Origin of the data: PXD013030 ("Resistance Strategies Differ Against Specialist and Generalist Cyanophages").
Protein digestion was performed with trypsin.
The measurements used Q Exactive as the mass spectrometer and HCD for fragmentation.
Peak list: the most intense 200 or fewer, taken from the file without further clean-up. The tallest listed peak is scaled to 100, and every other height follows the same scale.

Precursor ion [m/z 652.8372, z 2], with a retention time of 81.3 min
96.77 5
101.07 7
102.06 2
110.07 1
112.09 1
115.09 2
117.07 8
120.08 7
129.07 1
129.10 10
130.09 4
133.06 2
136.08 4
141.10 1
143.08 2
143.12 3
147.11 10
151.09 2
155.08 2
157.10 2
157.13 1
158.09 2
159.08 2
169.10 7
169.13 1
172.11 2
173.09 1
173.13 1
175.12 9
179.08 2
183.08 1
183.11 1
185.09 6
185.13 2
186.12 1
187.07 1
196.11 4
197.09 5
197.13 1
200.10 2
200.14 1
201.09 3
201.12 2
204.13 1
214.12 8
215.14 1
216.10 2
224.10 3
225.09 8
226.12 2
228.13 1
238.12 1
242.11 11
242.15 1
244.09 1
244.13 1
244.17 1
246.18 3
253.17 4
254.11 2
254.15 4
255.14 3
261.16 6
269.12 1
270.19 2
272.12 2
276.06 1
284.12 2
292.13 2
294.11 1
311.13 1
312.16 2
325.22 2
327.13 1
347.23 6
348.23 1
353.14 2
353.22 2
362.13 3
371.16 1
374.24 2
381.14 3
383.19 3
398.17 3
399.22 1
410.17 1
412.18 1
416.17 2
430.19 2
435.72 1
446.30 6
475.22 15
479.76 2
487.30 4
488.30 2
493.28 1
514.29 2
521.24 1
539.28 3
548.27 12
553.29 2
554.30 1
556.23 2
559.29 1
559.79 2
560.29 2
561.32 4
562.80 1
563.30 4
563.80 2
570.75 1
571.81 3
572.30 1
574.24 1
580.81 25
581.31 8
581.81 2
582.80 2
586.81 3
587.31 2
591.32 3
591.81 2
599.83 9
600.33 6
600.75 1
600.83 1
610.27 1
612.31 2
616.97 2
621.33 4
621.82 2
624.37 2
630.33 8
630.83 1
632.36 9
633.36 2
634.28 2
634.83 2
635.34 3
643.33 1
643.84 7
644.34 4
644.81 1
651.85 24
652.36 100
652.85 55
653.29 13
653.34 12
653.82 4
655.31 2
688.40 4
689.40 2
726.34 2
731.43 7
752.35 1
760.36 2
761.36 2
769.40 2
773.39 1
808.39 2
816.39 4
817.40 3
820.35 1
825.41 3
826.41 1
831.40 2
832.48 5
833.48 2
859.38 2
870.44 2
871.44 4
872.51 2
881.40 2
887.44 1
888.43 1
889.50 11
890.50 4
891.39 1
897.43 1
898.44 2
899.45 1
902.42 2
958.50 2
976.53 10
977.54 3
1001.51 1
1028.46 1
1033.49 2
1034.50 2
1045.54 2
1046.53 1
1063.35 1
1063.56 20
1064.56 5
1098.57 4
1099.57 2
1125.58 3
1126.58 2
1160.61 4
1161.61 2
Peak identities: 147.11 = y1, 246.18 = y2, 347.23 = y3, 446.30 = y4, 561.32 = y5, 632.36 = y6, 731.43 = y7, 832.48 = y8, 889.50 = y9, 976.53 = y10, 1063.56 = y11, 1160.61 = y12, 580.81 = y12 2+, 242.11 = b2, 416.17 = b4, 574.24 = b6, 859.38 = b9, 129.10 = y1-H2O, 130.09 = y1-NH3, 479.76 = y10-H2O 2+, 1045.54 = y11-H2O, 1046.53 = y11-NH3, 571.81 = y12-H2O 2+, 224.10 = b2-H2O, 311.13 = b3-H2O, 398.17 = b4-H2O, 556.23 = b6-H2O, 655.31 = b7-H2O, 726.34 = b8-H2O, 117.07 = a1, 214.12 = a2, 643.84 = p-H2O 2+, 157.10 = int(PS-CO), 159.08 = int(GT), 173.13 = int(TV-CO), 183.11 = int(TV-H2O), 185.09 = int(PS), 187.07 = int(AD), 201.12 = int(TV), 254.11 = int(PSS-H2O), 272.12 = int(PSS), 430.19 = int(PSSGT), 348.23 = y3 M+1, 572.30 = y12-H2O 2+ M+1, 581.31 = y12 2+ M+1, 581.81 = y12 2+ M+2, 633.36 = y6 M+1, 644.34 = p-H2O 2+ M+1, 833.48 = y8 M+1, 890.50 = y9 M+1, 1064.56 = y11 M+1, 1161.61 = y12 M+1
First choice: [+57.0215]-SPSSGTVADVTVK
Reliability: 0.65
Measured neutral mass: 1303.660 Da